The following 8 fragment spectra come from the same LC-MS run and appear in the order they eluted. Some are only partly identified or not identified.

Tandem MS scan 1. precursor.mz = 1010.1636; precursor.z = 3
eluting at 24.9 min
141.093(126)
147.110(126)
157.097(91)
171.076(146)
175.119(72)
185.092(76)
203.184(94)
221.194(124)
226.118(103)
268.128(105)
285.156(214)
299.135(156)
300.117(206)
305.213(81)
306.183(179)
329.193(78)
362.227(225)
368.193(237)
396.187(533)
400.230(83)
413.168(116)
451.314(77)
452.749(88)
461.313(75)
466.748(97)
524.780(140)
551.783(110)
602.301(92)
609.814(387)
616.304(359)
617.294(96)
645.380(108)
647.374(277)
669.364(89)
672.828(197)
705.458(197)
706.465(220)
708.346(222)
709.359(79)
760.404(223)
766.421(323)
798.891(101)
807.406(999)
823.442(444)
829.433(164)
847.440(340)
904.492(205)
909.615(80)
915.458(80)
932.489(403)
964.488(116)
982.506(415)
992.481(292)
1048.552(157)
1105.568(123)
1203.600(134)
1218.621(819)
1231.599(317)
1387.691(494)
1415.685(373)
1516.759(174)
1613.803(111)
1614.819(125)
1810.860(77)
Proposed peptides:
1. [iTRAQ8plex]-RGEPGMP[Oxidation]GEP[Oxidation]APP[Oxidation]GQP[Oxidation]GPQGPP[Oxidation]GVAGPR, probability 0.70
Matched peaks: y1 +R = 175.119; y3 +GP = 329.193; y4 +A = 400.230; y7 +P[Oxidation]GV = 669.364; y8 +P = 766.421; y9 +G = 823.442; y11 +PQ = 1048.552; y11(2+) = 524.780; y12 +G = 1105.568; y13 +P[Oxidation] = 1218.621; y13(2+) = 609.814; y16 +P[Oxidation]GQ = 1516.759; y17 +P = 1613.803; y17(2+) = 807.406; y21(2+) = 992.481; b1 +[iTRAQ8plex]-R = 461.313; b3 +GE = 647.374; b6 +PGM = 932.489; b6(2+) = 466.748; b8(2+) +P[Oxidation]G = 551.783; b9 +E = 1231.599; b9(2+) = 616.304; b10(2+) +P[Oxidation] = 672.828; b11 +A = 1415.685; b11(2+) = 708.346; b15 = 1810.860; y17-NH3(2+) = 798.891; b6-NH3 = 915.458; a6 = 904.492; a9 = 1203.600; a11 = 1387.691; internal-GV = 157.097; internal-P[Oxidation]G = 171.076; internal-P[Oxidation]A = 185.092; internal-PQ = 226.118; internal-PP[Oxidation]G = 268.128; internal-GVAG = 285.156; internal-P[Oxidation]GQ = 299.135; internal-P[Oxidation]GE = 300.117; internal-PP[Oxidation]GQ = 396.187; internal-P[Oxidation]GEP[Oxidation] = 413.168; tag ion = 305.213; y17 13C = 1614.819

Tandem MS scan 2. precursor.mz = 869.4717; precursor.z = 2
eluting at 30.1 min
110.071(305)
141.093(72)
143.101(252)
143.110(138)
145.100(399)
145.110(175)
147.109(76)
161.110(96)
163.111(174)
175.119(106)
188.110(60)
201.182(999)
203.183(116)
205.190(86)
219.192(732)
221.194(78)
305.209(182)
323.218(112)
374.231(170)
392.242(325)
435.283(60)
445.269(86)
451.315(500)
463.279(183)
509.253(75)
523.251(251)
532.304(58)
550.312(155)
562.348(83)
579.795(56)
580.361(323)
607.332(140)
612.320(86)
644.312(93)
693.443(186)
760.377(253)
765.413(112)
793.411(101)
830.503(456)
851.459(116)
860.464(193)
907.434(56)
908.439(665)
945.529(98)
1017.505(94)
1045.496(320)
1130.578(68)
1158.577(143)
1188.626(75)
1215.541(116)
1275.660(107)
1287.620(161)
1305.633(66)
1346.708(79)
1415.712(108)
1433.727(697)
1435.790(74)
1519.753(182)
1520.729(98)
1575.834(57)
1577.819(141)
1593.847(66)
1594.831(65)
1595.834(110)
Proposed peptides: no confident match

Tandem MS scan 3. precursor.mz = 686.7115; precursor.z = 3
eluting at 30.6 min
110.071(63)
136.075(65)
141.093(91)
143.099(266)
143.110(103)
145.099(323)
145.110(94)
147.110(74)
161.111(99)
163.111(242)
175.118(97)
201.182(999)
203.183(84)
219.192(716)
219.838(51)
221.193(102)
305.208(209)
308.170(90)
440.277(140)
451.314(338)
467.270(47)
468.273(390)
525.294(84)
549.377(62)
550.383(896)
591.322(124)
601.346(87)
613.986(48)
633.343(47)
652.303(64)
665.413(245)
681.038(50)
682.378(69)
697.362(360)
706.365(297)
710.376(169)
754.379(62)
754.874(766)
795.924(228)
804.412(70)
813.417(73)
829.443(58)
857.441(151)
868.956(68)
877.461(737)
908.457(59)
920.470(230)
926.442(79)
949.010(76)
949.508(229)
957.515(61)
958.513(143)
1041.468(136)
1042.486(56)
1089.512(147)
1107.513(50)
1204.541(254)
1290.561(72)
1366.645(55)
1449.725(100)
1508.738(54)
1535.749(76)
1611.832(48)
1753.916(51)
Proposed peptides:
1. [iTRAQ8plex]-YGGQFPARPDN[Deamidated]VK[iTRAQ8plex], probability 0.99
Modified residues: an iTRAQ 8-plex tag on the N-terminus, deamidation on N11 and an iTRAQ 8-plex tag on K13
Chemical formula: C79[13C]14H144N24[15N]2O26
Matched intensity: 38%
Order not fixed by the main ion series: G3-Q4, P6-R8, P9-D10
Matched peaks: y1 +K[iTRAQ8plex] = 451.314; y2 +V = 550.383; y3 +N[Deamidated] = 665.413; y8(2+) = 601.346; y12(2+) = 795.924; b1 +[iTRAQ8plex]-Y = 468.273; b2 +G = 525.294; b4 +GQ = 710.376; b5 +F = 857.441; b8(2+) +PAR = 591.322; b10(2+) +PD = 697.362; b11 +N[Deamidated] = 1508.738; b11(2+) = 754.874; b12(2+) +V = 804.412; a1 = 440.277; a4 = 682.378; a5 = 829.443; precursor-NH3(3+) = 681.038; internal-PARPDN[Deamidated] = 652.303; immonium Y = 136.075

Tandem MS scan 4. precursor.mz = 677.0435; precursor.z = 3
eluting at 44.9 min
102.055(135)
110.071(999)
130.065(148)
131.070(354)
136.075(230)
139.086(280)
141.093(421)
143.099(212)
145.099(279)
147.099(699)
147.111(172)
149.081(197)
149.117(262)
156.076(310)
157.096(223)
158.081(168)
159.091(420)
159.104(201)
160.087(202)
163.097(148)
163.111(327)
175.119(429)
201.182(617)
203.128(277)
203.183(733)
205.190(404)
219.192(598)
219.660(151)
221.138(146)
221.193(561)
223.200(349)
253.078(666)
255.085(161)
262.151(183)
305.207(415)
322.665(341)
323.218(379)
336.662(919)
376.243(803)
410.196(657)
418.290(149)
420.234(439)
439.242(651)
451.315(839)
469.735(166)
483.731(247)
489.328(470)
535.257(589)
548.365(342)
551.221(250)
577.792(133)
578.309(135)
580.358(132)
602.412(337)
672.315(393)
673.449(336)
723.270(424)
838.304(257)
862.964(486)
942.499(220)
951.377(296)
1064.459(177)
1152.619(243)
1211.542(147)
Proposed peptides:
1. [iTRAQ8plex]-AILAVGGWNEGSPK[iTRAQ8plex] plus a sodium ion in place of a proton (+21.982 Da), site not determined, probability 0.40
Matched peaks: y1 +K[iTRAQ8plex] = 451.315; y2 +P = 548.365; b1 +[iTRAQ8plex]-A = 376.243; b2 +I = 489.328; b3 +L = 602.412; b4 +A = 673.449; immonium W = 159.091

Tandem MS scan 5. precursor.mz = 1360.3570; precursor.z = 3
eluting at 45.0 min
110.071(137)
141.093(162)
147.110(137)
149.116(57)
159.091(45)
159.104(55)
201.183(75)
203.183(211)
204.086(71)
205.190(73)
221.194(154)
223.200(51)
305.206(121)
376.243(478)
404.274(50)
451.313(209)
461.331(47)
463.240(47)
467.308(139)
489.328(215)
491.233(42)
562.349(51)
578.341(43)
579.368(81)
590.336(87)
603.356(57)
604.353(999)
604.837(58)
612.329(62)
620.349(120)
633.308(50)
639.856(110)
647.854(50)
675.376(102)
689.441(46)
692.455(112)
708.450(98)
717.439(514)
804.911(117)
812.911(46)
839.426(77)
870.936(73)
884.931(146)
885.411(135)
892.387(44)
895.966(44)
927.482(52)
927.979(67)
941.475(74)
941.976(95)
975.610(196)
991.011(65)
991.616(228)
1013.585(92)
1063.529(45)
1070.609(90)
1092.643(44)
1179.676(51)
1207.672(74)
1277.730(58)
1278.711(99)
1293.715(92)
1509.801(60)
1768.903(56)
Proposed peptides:
1. [iTRAQ8plex]-AIDIPAQGHAASGDC[Carbamidomethyl]IVSGWGTTSEGGSTP[Oxidation]SVLQK[iTRAQ8plex], probability 0.65
Matched peaks: y1 +K[iTRAQ8plex] = 451.313; y2 +Q = 579.368; y3 +L = 692.455; y6 +P[Oxidation]SV = 991.616; y7 +T = 1092.643; y8 +S = 1179.676; y8(2+) = 590.336; y10 +GG = 1293.715; y12 +SE = 1509.801; y15 +GTT = 1768.903; b1 +[iTRAQ8plex]-A = 376.243; b2 +I = 489.328; b3 +D = 604.353; b4 +I = 717.439; b7 +PAQ = 1013.585; b8 +G = 1070.609; b9 +H = 1207.672; b10 +A = 1278.711; b10(2+) = 639.856; b11(2+) +A = 675.376; b14(2+) +SGD = 804.911; b15(2+) +C[Carbamidomethyl] = 884.931; b16(2+) +I = 941.475; b17(2+) +V = 991.011; y2-NH3 = 562.349; a2 = 461.331; a4 = 689.441; internal-PAQGH = 491.233; immonium H = 110.071; immonium W = 159.091; b16(2+) 13C = 941.976

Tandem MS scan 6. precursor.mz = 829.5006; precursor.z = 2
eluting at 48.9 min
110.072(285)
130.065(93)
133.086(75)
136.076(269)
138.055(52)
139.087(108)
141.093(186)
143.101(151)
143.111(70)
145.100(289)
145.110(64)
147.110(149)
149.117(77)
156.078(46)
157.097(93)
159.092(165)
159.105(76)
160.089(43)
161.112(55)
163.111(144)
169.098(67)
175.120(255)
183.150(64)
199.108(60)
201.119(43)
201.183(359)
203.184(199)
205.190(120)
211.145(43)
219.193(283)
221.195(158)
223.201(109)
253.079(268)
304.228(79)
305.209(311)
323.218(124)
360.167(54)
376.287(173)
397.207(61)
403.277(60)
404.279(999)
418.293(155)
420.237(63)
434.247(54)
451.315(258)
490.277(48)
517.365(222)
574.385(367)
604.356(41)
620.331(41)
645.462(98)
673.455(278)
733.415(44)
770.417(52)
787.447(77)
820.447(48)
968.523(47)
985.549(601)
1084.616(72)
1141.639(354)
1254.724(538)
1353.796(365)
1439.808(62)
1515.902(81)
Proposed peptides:
1. [iTRAQ8plex]-VIGVPTPTVIW[Oxidation]R, probability 0.75
Matched peaks: y1 +R = 175.120; y3 +IW[Oxidation] = 490.277; y6 +PTV = 787.447; y8 +PT = 985.549; y9 +V = 1084.616; y10 +G = 1141.639; y11 +I = 1254.724; b1 +[iTRAQ8plex]-V = 404.279; b2 +I = 517.365; b3 +G = 574.385; b4 +V = 673.455; y2-NH3 = 360.167; y6-NH3 = 770.417; y8-NH3 = 968.523; a1 = 376.287; a4 = 645.462; internal-GV = 157.097; internal-PT = 199.108; internal-PTPT = 397.207; immonium W = 159.092

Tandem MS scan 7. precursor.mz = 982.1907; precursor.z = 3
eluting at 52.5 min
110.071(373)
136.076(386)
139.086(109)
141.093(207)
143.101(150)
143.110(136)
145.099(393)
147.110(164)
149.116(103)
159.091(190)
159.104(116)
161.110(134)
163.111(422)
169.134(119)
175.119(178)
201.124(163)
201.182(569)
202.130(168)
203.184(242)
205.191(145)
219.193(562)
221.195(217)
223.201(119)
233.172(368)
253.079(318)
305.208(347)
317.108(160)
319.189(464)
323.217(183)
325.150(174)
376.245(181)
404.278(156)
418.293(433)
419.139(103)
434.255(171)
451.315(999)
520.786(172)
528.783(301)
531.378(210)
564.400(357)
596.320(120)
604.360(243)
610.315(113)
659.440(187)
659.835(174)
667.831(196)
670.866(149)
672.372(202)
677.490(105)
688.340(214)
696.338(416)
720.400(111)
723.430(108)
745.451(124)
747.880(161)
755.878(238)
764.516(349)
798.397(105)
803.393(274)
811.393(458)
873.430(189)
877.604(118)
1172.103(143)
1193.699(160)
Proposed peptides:
1. [iTRAQ8plex]-IIQH[Oxidation]EDYNGFTISNDISLLK[iTRAQ8plex], probability 0.35
2. [iTRAQ8plex]-IIQH[Oxidation]EDYNGFTLSNDISLLK[iTRAQ8plex], probability 0.35
Mass alone cannot separate the I and L versions.
Matched peaks for the first candidate: y1 +K[iTRAQ8plex] = 451.315; y2 +L = 564.400; y3 +L = 677.490; y4 +S = 764.516; y5 +I = 877.604; y8 +SND = 1193.699; b1 +[iTRAQ8plex]-I = 418.293; b2 +I = 531.378; b3 +Q = 659.440; b6(2+) +H[Oxidation]ED = 528.783; b7(2+) +Y = 610.315; b11-NH3(2+) = 811.393; internal-SND = 317.108; immonium H = 110.071; immonium Y = 136.076

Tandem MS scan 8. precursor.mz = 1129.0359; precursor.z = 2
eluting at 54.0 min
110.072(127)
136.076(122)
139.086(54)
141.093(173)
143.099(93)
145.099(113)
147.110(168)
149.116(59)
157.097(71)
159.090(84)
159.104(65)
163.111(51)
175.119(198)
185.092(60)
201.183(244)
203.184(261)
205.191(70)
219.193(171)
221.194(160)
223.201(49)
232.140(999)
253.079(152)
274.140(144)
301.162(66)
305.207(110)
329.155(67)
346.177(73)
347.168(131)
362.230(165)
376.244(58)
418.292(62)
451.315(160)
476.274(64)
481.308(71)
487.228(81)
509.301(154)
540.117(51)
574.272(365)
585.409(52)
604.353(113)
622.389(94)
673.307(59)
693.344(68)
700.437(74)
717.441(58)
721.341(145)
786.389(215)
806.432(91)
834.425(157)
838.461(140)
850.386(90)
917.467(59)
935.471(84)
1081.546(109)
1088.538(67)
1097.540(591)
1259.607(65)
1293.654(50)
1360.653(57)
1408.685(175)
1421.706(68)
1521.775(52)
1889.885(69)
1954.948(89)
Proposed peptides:
1. [iTRAQ8plex]-GD[Dehydrated]DFLTSGTLDLWGM[Oxidation]NGR, probability 0.40
2. [iTRAQ8plex]-GDD[Dehydrated]FLTSGTLDLWGM[Oxidation]NGR, probability 0.35
3. [iTRAQ8plex]-GD[Dehydrated]DFLTSGTLDLW[Oxidation]GMNGR, probability 0.15
The peaks do not settle the modification site.
Matched peaks for the first candidate: y1 +R = 175.119; y2 +G = 232.140; y3 +N = 346.177; b1 +[iTRAQ8plex]-G = 362.230; b3 +D[Dehydrated]D = 574.272; b4 +F = 721.341; b5 +L = 834.425; b6 +T = 935.471; b10 = 1293.654; b11 +D = 1408.685; b12 +L = 1521.775; y3-NH3 = 329.155; b6-H2O = 917.467; a4 = 693.344; a5 = 806.432; immonium W = 159.090

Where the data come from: The material is from Penaeus vannamei. Peptides were produced with trypsin as the protease. Spectra from Q Exactive HF.